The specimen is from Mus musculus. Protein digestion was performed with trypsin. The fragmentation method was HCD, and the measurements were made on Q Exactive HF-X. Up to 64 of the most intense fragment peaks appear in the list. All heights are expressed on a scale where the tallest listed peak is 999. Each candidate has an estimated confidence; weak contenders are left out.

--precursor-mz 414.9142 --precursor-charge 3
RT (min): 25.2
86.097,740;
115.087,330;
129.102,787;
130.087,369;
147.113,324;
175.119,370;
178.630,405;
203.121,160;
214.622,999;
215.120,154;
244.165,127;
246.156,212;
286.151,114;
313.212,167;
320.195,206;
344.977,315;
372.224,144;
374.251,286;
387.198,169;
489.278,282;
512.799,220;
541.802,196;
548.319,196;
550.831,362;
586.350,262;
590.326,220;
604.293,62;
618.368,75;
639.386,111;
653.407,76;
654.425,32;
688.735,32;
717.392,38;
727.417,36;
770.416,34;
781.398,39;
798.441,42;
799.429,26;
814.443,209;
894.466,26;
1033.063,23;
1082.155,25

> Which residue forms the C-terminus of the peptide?
R (arginine).

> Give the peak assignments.
y1	175.119
y2	246.156
y3	374.251
y4	489.278
y5	590.326
y9^2+	550.831
y10^2+	586.350
b6	653.407
y7-NH3	814.443
a2	115.087
L/I immonium	86.097

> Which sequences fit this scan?
1. AALRQITDKAR (prob. 99%)